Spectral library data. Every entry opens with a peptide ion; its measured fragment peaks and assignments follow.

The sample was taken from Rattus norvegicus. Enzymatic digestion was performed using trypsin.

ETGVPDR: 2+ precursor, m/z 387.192
-----
102.055 [11] a1
110.071 [7]
112.076 [2]
112.087 [6] imm(R-NH3)
113.071 [2]
115.087 [2]
116.071 [11]
129.102 [65] int GV-CO
130.086 [8]
130.097 [2]
131.081 [1] int TG-CO
133.043 [3]
136.075 [3]
140.070 [37]
141.102 [2]
147.112 [6]
157.097 [3] int GV
157.108 [2] y1-H2O
158.081 [11]
158.092 [7] y1-NH3
159.076 [4] int TG
167.055 [1]
167.081 [4]
168.065 [2]
169.060 [4]
175.118 [100] y1
176.115 [1]
185.092 [21]
194.103 [15]
195.076 [31]
200.958 [3]
203.102 [11] a2
208.071 [1]
213.086 [20] b2-H2O
224.102 [6]
225.042 [2]
230.113 [6]
231.097 [3] b2
252.097 [4]
255.108 [2]
257.247 [4]
258.144 [2] int TGV
270.107 [4] b3-H2O
270.948 [3]
272.134 [2] y2-H2O
273.118 [8] y2-NH3
279.144 [6]
285.009 [3]
288.118 [3] b3
290.145 [11] y2
299.061 [3]
323.171 [4]
327.165 [3]
341.180 [13]
355.069 [4]
369.187 [3] y3-H2O
370.171 [21] y3-NH3
400.193 [7]
486.266 [4] y4
513.276 [3]
543.287 [34] y5
598.364 [2]
644.332 [5] y6
-----
Reliability: firm, 98%

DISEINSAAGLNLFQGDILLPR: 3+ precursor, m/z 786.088
-----
107.049 [14]
120.081 [62] imm(F)
123.044 [12]
130.065 [9]
141.102 [6]
175.118 [22] y1
189.086 [6] int SE-CO
200.139 [12] int IN-CO
201.123 [100] a2
217.081 [19] int SE
228.133 [14] int IN
229.118 [36] b2
243.101 [29]
255.145 [18] y2-NH3
272.171 [64] y2
286.138 [9] int GDI
298.138 [15] b3-H2O
301.114 [6] int QGD
385.254 [26] y3
427.180 [15] b4-H2O
441.408 [6]
445.191 [10] b4
498.339 [19] y4
611.421 [34] y5
783.469 [42] y7
911.528 [39] y8
1058.597 [39] y9
1171.676 [10] y10
1285.726 [8] y11
-----
Reliability: firm, 99%

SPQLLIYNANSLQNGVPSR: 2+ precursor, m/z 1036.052
-----
101.071 [100] imm(Q)
115.087 [10]
120.081 [10]
126.055 [10]
129.066 [7]
138.055 [30]
157.097 [16] a2
168.065 [12]
175.119 [18] y1
185.092 [16] b2
198.123 [8] int PQ-CO
204.087 [13]
214.154 [7] int QL-CO
226.118 [60] int PQ
227.175 [8] int LL
242.149 [11] int QL
278.113 [9] int YN
295.139 [21] b3-H2O
313.150 [43] b3
316.102 [9]
339.202 [35] int PQL
342.176 [18] y3-NH3
355.232 [4] int QLL
359.203 [68] y3
381.211 [9]
391.196 [8] int IYN
398.239 [15] a4
408.223 [12] b4-H2O
426.234 [57] b4
440.634 [8]
452.285 [10] int PQLL
494.296 [8]
511.322 [18] a5
521.305 [13] b5-H2O
539.317 [36] b5
629.333 [13] y6
957.505 [9] y9
1071.549 [14] y10
1142.585 [20] y11
1256.630 [30] y12
1402.664 [7] y13-NH3
1419.692 [66] y13
1532.776 [40] y14
1645.858 [22] y15
-----
Reliability: firm, 99%

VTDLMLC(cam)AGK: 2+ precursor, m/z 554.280
-----
102.055 [16]
104.053 [14] imm(M)
114.066 [14]
115.087 [12]
128.107 [54]
129.102 [33] y1-H2O
133.043 [23] imm(C(cam))
136.076 [100]
173.128 [56] a2
175.119 [27]
183.112 [17] b2-H2O
189.087 [8] int TD-CO
201.123 [38] b2
204.134 [22] y2
217.082 [20] int TD
229.118 [22] int DL
245.131 [15] int LM
246.156 [13]
275.171 [30] y3
298.140 [27] b3-H2O
316.150 [20] b3
359.239 [22]
360.158 [16] int DLM
428.853 [15]
435.202 [57] y4
440.956 [12]
460.684 [47]
460.872 [13]
548.286 [26] y5
679.324 [29] y6
907.434 [15] y8
1008.483 [14] y9
-----
Reliability: firm, 99%

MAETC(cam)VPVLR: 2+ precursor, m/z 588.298
-----
101.071 [5]
102.055 [15] imm(E)
104.053 [57] imm(M)
119.081 [5]
130.068 [39]
133.043 [11] imm(C(cam))
140.070 [4]
155.081 [4]
158.063 [7]
158.092 [5] y1-NH3
169.133 [9] int VP-CO
173.092 [7] int AE-CO
175.089 [93] a2
175.118 [37] y1
185.092 [4]
197.128 [14] int VP
201.086 [13] int AE
203.084 [54] b2
213.086 [9] int ET-H2O
231.097 [4] int ET
232.111 [8] int C(cam)V-CO
260.105 [4] int C(cam)V
262.085 [8] int TC(cam)
270.144 [4]
271.176 [11] y2-NH3
284.123 [4] int AET-H2O
288.202 [9] y2
300.118 [2]
302.134 [6] int AET
310.211 [7] int PVL
329.090 [2]
332.126 [15] b3
355.106 [12]
361.152 [4] int TC(cam)V
373.116 [10]
387.269 [4] y3
433.173 [2] b4
467.296 [19] y4-NH3
484.323 [100] y4
583.391 [26] y5
743.420 [37] y6
844.468 [50] y7
955.500 [10] y8-H2O
973.510 [32] y8
1026.530 [4] y9-H2O
1044.548 [18] y9
-----
Reliability: firm, 99%